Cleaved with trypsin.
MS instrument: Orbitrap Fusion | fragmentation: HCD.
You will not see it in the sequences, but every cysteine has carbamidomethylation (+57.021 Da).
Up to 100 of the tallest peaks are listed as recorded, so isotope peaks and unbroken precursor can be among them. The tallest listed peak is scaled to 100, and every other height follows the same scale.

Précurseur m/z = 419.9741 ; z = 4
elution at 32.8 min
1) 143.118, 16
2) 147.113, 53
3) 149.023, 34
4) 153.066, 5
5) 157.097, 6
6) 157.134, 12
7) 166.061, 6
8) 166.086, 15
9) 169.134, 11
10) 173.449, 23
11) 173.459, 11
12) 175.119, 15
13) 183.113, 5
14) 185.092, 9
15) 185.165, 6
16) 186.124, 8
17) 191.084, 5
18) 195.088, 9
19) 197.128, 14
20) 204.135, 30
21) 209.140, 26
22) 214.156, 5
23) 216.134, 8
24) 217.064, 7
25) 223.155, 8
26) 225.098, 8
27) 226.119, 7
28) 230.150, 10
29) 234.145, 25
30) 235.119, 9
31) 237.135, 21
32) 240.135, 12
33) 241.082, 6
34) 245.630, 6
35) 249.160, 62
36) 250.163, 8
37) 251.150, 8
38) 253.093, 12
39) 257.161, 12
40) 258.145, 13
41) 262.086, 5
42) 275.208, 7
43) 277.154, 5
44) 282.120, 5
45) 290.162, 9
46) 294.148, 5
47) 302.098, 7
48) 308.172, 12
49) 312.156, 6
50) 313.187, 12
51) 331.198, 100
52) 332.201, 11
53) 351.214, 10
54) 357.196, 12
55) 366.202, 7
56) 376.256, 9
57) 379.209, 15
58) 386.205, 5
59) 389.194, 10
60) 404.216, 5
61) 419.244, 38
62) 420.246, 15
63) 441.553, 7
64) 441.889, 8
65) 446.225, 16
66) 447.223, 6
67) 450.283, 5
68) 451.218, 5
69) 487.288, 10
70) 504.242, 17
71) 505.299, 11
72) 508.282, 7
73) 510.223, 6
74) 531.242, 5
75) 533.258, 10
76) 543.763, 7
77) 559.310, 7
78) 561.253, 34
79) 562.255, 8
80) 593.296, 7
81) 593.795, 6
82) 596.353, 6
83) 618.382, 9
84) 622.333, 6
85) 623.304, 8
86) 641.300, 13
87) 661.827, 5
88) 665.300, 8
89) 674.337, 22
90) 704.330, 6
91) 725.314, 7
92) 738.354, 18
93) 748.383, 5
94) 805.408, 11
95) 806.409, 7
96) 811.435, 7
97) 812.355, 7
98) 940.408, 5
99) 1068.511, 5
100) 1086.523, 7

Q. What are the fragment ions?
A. 147.113 [y1]; 157.134 [a2]; 214.156 [a3]; 257.161 [y2-H2O]; 258.145 [y2-NH3]; 386.205 [y3-H2O]; 404.216 [y3]; 441.553 [y12(3+)]; 441.889 [y12(3+) M+1]; 533.258 [y4]; 543.763 [y10(2+)]; 593.296 [y11(2+)]; 593.795 [y11(2+) M+1]; 661.827 [y12(2+)]; 748.383 [y6]; 805.408 [y7]; 806.409 [y7 M+1]; 1068.511 [y10-H2O]; 1086.523 [y10]

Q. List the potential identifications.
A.
1) IAGIHVSGHGSKEEQK | 99%
Looks chimeric with: GAVM(ox)NPVDHPHGGGEGK [z=4] - 204.135 [y2]; 447.223 [y5]; 504.242 [y6]; 641.300 [y7]; 738.354 [y8]